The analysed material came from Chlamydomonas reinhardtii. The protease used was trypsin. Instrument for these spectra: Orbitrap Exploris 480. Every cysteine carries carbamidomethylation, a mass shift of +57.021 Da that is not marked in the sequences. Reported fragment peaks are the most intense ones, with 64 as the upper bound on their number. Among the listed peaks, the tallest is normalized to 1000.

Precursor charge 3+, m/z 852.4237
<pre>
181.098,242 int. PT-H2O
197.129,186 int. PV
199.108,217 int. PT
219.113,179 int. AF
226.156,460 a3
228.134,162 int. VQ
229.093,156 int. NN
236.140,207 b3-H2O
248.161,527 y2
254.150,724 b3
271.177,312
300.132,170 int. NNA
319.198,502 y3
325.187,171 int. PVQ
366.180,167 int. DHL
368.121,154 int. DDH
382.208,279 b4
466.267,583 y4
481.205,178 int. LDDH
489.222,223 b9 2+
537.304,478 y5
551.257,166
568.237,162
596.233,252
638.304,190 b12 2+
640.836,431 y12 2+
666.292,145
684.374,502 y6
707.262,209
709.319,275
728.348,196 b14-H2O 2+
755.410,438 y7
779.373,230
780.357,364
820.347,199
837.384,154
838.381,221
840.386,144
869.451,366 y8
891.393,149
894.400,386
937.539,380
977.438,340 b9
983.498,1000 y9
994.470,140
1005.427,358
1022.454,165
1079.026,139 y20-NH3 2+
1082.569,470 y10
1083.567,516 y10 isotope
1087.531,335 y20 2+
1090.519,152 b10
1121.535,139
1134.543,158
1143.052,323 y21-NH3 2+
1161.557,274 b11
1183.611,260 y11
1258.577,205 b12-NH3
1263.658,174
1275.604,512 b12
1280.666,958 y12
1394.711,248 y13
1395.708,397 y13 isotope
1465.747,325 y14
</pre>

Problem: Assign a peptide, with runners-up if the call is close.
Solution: GPVQN[Deamidated]LDDHLANPTVNNAFAFATK (0.90)